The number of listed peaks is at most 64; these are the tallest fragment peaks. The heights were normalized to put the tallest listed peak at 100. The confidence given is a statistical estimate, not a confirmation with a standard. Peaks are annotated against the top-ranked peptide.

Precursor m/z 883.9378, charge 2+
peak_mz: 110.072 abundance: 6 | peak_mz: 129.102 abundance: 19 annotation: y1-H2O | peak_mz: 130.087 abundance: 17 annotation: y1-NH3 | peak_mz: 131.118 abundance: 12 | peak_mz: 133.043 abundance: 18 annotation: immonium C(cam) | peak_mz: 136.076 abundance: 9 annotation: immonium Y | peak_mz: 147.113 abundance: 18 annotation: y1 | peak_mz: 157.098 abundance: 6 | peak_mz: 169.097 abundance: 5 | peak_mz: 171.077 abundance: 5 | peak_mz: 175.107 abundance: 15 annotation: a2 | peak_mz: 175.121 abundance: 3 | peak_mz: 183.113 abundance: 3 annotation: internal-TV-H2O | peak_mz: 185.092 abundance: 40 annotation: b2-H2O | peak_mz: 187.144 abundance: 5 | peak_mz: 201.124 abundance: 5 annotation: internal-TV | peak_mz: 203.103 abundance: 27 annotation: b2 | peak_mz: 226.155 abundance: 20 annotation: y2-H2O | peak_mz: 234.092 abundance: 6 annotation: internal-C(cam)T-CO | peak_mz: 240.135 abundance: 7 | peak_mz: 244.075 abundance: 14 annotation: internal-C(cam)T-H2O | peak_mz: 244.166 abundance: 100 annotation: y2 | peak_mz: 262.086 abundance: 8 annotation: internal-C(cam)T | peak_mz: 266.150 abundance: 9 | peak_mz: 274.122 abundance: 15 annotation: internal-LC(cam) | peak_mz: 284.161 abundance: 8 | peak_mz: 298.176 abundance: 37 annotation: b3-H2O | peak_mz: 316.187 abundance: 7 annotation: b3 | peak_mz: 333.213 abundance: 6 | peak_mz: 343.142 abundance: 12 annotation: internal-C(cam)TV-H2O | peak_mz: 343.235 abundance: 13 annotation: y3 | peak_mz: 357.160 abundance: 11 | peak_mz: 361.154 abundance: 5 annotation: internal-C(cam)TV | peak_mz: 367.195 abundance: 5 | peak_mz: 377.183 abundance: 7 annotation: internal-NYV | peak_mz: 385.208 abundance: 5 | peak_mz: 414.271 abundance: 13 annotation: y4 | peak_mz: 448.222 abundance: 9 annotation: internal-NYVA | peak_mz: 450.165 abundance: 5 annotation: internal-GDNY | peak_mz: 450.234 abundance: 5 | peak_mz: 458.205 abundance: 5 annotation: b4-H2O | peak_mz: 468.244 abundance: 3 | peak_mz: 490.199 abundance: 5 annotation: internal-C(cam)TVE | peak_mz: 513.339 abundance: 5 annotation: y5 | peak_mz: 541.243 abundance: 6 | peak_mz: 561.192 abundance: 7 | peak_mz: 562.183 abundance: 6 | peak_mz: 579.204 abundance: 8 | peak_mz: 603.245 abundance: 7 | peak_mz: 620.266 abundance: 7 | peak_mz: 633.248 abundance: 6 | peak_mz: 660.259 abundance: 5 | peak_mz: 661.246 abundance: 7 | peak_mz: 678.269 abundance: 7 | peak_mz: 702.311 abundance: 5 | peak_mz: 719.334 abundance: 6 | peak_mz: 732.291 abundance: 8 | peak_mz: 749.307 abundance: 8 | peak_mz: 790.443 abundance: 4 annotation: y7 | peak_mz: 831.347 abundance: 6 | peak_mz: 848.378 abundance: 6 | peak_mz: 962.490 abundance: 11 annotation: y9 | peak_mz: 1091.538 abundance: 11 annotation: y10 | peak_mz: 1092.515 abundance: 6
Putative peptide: TTLC(cam)TVEGDNYVAVPK
Est. probability: 99%
Alternative assignments: nothing close
Calculated mass: 1765.8557 Da
Backbone bonds with an ion: 10 of 15
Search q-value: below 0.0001

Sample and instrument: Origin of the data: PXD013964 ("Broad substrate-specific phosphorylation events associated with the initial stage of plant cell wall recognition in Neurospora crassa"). The analysed material came from Neurospora crassa. The sample: strain: FGSC 2489; genotype: wild type; medium: Vogel's salts, pre-grown on 2% sucrose; treatment: D-galacturonic acid + L-rhamnose; dose: 1 mM each; time: 2 minute. Digested with trypsin. Acquisition was done on Q Exactive.